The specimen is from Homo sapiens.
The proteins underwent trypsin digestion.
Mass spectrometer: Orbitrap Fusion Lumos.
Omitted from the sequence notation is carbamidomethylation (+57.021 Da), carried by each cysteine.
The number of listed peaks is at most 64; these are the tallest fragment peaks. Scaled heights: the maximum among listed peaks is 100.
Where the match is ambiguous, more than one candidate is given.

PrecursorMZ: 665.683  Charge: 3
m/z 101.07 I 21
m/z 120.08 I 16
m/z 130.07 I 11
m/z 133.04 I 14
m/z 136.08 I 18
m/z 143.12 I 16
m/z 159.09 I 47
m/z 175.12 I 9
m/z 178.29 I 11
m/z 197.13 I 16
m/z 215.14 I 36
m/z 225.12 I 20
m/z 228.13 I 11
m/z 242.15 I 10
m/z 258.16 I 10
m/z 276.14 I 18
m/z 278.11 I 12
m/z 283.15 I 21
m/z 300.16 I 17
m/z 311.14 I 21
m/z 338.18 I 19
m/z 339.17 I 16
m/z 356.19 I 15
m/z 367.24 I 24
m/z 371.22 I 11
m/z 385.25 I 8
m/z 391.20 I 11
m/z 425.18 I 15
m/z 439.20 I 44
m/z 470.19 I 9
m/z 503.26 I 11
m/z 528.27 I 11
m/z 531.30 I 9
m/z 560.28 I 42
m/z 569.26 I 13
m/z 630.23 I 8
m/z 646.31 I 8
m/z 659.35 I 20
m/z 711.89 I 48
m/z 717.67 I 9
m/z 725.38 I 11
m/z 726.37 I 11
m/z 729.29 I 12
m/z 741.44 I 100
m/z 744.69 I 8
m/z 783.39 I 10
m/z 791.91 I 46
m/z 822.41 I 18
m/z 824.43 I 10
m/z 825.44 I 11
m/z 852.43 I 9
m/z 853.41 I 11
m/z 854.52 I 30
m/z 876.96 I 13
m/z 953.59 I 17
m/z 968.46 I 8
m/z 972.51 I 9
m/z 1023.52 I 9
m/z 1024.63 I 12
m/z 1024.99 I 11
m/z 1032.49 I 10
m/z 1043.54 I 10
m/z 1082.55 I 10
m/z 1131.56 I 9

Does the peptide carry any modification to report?
Nope.

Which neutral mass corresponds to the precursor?
By the relation M = (m/z − 1.00728) × 3, M is 1994.027 Da.

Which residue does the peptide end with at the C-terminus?
Arginine, R.

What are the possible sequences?
ELGICPDDAAVIPIKNNR
Estimated confidence: 99%

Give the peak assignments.
immonium C(cam)	133.04
y1	175.12
a2	215.14
b2-H2O	225.12
internal-AAV	242.15
b3	300.16
y6++	371.22
internal-PDDAA	470.19
y4	531.30
internal-PDDAAV	569.26
y13++	711.89
y6	741.44
y14-NH3++	783.39
y14++	791.91
y7	854.52
y16++	876.96
y8	953.59
y9	1024.63

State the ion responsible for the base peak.
That peak, m/z 741.44, is y6: the last 6 residues (PIKNNR), charge 1+.